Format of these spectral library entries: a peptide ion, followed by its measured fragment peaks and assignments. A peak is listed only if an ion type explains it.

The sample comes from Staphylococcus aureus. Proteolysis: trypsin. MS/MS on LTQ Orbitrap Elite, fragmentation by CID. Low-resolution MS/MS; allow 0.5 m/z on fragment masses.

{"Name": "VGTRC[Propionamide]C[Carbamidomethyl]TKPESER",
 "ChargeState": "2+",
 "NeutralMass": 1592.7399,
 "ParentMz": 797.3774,
 "peak_list": [[391.24,17,"y3"],[397.30,7,"b4-17"],[414.18,8,"b4"],[600.36,11,"y5-17"],[617.27,25,"y5"],[618.21,12,"y5+i"],[710.33,12,"b12(2+) or y11-18(2+)"],[727.45,5,"y6-18"],[745.26,16,"y6"],[788.54,100,"precursor-18(2+)"],[832.42,6,"b7-17"],[960.48,5,"b8-17"],[977.49,25,"b8"],[1006.58,7,"y8"],[1056.67,4,"b9-18"],[1180.46,16,"y9"],[1203.57,34,"b10"],[1204.71,9,"b10+i"],[1419.67,21,"b12"]]}
Match confidence: probable, 90%